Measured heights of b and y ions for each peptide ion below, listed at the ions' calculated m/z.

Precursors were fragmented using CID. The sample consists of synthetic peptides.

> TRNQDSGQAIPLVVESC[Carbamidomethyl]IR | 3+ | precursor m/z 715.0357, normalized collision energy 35
536.795, 100 y9++; 1072.582, 74 y9+; 1071.518, 31 b10+; 690.865, 25 b13++;
848.437, 21 b16++; 479.720, 20 b9++; 763.377, 16 y6+; 804.921, 16 b15++;
535.266, 13 y4+; 448.234, 12 y3+; 740.399, 12 b14++; 664.308, 11 y5+;
958.434, 9 b9+; 862.445, 8 y7+; 928.452, 6 b17++; 641.331, 5 b12++;
584.789, 2 b11++; 692.884, 2 y12++; 288.203, 2 y2+; 702.317, 2 b6+;
628.855, 2 y11++; 1185.666, 1 y10+; 887.397, 1 b8+; 615.284, 1 b5+;
975.529, 1 y8+; 500.258, 1 b4+; 444.202, 1 b8++; 258.156, 1 b2+;
943.475, 1 y17++; 372.199, 1 b3+; 488.268, 1 y8++; 1281.655, 1 b12+;
431.726, 1 y7++; 886.454, 1 y16++; 1256.703, 1 y11+; 759.338, 1 b7+;
721.395, 1 y13++; 1380.723, 1 b13+; 382.192, 1 y6++; 351.662, 1 b6++;
268.136, 1 y4++; 1168.571, 1 b11+; 1608.834, 1 b15+; 380.173, 1 b7++

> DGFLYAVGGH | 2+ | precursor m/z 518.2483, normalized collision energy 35
603.289, 100 y6+; 716.373, 64 y7+; 320.124, 54 b3+; 440.225, 46 y5+;
433.208, 41 b4+; 596.271, 25 b5+; 766.377, 23 b7+; 369.188, 22 y4+;
270.120, 22 y3+; 667.309, 15 b6+; 432.224, 12 y8++; 823.398, 4 b8+;
213.098, 3 y2+; 156.077, 2 y1+; 863.441, 2 y8+; 460.735, 1 y9++;
358.690, 1 y7++; 302.148, 1 y6++; 173.056, 1 b2+; 880.420, 1 b9+;
920.462, 1 y9+

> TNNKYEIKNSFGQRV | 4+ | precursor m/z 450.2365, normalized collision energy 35
459.267, 100 y4+; 432.217, 88 b7++; 528.283, 56 y13+++; 566.297, 44 y14+++;
596.801, 26 b10++; 524.799, 21 y9++; 589.320, 16 y10++; 560.953, 16 b14+++;
402.246, 15 y3+; 670.336, 12 b11++; 670.852, 12 y11++; 375.674, 8 b6++;
230.137, 7 y4++; 216.098, 7 b2+; 468.257, 6 y8++; 466.233, 5 b12+++;
303.672, 4 y5++; 274.187, 4 y2+; 606.336, 4 y5+; 490.268, 4 y12+++;
398.203, 4 b10+++; 311.153, 3 b5++; 404.209, 3 y7++; 393.216, 2 y10+++;
750.342, 2 b6+; 553.285, 2 b9++; 863.426, 2 b7+; 496.264, 2 b8++;
458.236, 2 b4+; 330.141, 2 b3+; 201.627, 2 y3++; 698.846, 1 b12++;
621.299, 1 b5+; 350.201, 1 y9+++; 369.193, 1 b9+++; 312.507, 1 y8+++;
807.411, 1 y7+; 347.188, 1 y6++; 693.368, 1 y6+; 331.178, 1 b8+++;
1048.590, 1 y9+; 447.226, 1 b11+++; 447.570, 1 y11+++; 1192.596, 1 b10+;
935.506, 1 y8+; 991.521, 1 b8+

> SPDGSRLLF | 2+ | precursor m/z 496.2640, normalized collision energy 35
413.725, 100 b8++; 452.748, 79 y8++; 826.442, 59 b8+; 807.436, 44 y7+;
692.409, 35 y6+; 713.358, 30 b7+; 166.086, 24 y1+; 357.140, 21 b4+;
357.182, 21 b7++; 300.119, 16 b3+; 185.092, 11 b2+; 279.170, 10 y2+;
600.274, 10 b6+; 635.388, 10 y5+; 444.173, 9 b5+; 548.355, 6 y4+;
392.254, 2 y3+; 904.489, 1 y8+; 318.197, 1 y5++; 274.681, 1 y4++

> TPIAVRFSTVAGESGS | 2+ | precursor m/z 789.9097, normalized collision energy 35
1072.615, 100 b10+; 1143.652, 49 b11+; 507.205, 36 y6+; 665.362, 36 b13++;
872.499, 22 b8+; 708.878, 20 b14++; 1329.716, 17 b13+; 973.547, 16 b9+;
638.398, 13 b6+; 737.388, 13 b15++; 707.321, 13 y8+; 1097.522, 11 y11+;
436.167, 10 y5+; 606.273, 10 y7+; 1267.628, 9 y13+; 941.421, 8 y10+;
1196.591, 7 y12+; 1200.674, 7 b12+; 690.859, 6 y14++; 572.330, 5 b11++;
482.297, 4 b5+; 383.229, 3 b4+; 600.840, 3 b12++; 250.103, 3 y3+;
312.192, 3 b3+; 536.811, 3 b10++; 739.386, 2 y15++; 1380.712, 2 y14+;
379.146, 1 y4+; 634.318, 1 y13++; 1416.748, 1 b14+; 549.265, 1 y11++;
794.353, 1 y9+; 487.277, 1 b9++; 785.467, 1 b7+

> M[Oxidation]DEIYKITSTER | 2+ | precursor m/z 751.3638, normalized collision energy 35
997.531, 100 y8+; 706.373, 92 y6+; 593.289, 74 y5+; 620.333, 70 y10++;
834.468, 55 y7+; 392.112, 34 b3+; 1110.615, 27 y9+; 909.439, 21 b7+;
505.196, 20 b4+; 492.241, 19 y4+; 263.070, 13 b2+; 668.260, 10 b5+;
555.811, 7 y9++; 1010.486, 6 b8+; 405.209, 6 y3+; 1239.658, 6 y10+;
1327.609, 6 b11+; 677.846, 5 y11++; 499.269, 5 y8++; 796.355, 4 b6+;
549.263, 2 b9++; 1354.685, 2 y11+; 417.738, 1 y7++; 1097.518, 1 b9+;
304.162, 1 y2+; 599.787, 1 b10++; 1198.566, 1 b10+; 664.308, 1 b11++;
455.223, 1 b7++; 398.681, 1 b6++

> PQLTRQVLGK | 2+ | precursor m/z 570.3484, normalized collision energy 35
936.562, 100 b8+; 914.578, 62 y8+; 823.478, 60 b7+; 521.822, 31 y9++;
993.584, 30 b9+; 801.494, 29 y7+; 412.243, 28 b7++; 226.119, 27 b2+;
317.218, 26 y3+; 204.134, 24 y2+; 468.785, 20 b8++; 544.345, 18 y5+;
362.709, 12 b6++; 724.410, 12 b6+; 497.296, 10 b9++; 596.352, 9 b5+;
339.203, 9 b3+; 700.446, 9 y6+; 416.287, 6 y4+; 1042.637, 5 y9+;
457.793, 5 y8++; 440.250, 5 b4+; 298.679, 3 b5++; 401.251, 1 y7++

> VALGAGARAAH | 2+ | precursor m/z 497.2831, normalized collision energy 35
412.230, 100 y9++; 412.255, 100 b5+; 838.489, 50 b10+; 710.369, 42 y8+;
582.311, 40 y6+; 447.749, 25 y10++; 355.688, 20 y8++; 653.348, 14 y7+;
823.453, 13 y9+; 156.077, 13 y1+; 384.230, 8 b9++; 525.289, 7 y5+;
171.113, 6 b2+; 454.252, 6 y4+; 767.452, 4 b9+; 284.197, 3 b3+;
696.415, 3 b8+; 341.218, 3 b4+; 298.151, 2 y3+; 227.114, 2 y2+;
327.178, 2 y7++; 469.277, 2 b6+; 291.659, 1 y6++; 540.314, 1 b7+;
894.490, 1 y10+; 419.748, 1 b10++; 263.148, 1 y5++; 348.711, 1 b8++

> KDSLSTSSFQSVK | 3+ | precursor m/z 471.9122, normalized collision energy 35
608.340, 100 y5+; 461.272, 84 y4+; 695.372, 71 y6+; 403.698, 69 b8++;
391.706, 63 y7++; 348.190, 43 y6++; 333.213, 37 y3+; 632.325, 37 b6+;
442.230, 34 y8++; 634.312, 34 b12++; 585.804, 33 y11++; 360.182, 33 b7++;
541.262, 31 b10++; 444.245, 25 b4+; 782.404, 25 y7+; 719.357, 24 b7+;
531.277, 22 b5+; 147.113, 15 y1+; 542.288, 14 y10++; 643.317, 13 y12++;
304.674, 13 y5++; 584.778, 12 b11++; 806.389, 10 b8+; 246.181, 7 y2+;
316.666, 6 b6++; 244.129, 5 b2+; 331.161, 4 b3+; 266.142, 4 b5++;
231.140, 4 y4++; 883.452, 3 y8+; 167.110, 2 y3++; 953.457, 2 b9+;
166.084, 1 b3++; 1081.516, 1 b10+; 1168.548, 1 b11+

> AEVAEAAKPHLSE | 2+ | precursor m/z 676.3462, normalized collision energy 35
582.288, 100 y5+; 602.820, 95 b12++; 852.457, 94 y8+; 781.420, 86 y7+;
559.304, 75 b11++; 502.762, 69 b10++; 710.383, 67 y6+; 576.306, 52 y11++;
981.500, 52 y9+; 642.309, 47 b7+; 1052.537, 37 y10+; 1004.516, 37 b10+;
571.272, 35 b6+; 526.772, 32 y10++; 300.155, 28 b3+; 371.193, 20 b4+;
500.235, 17 b5+; 770.404, 16 b8+; 201.087, 14 b2+; 235.092, 14 y2+;
348.177, 12 y3+; 485.235, 9 y4+; 1151.605, 8 y11+; 1117.600, 8 b11+;
491.254, 6 y9++; 640.828, 5 y12++; 426.732, 5 y8++; 434.232, 4 b9++;
1204.632, 3 b12+; 867.457, 3 b9+; 391.214, 1 y7++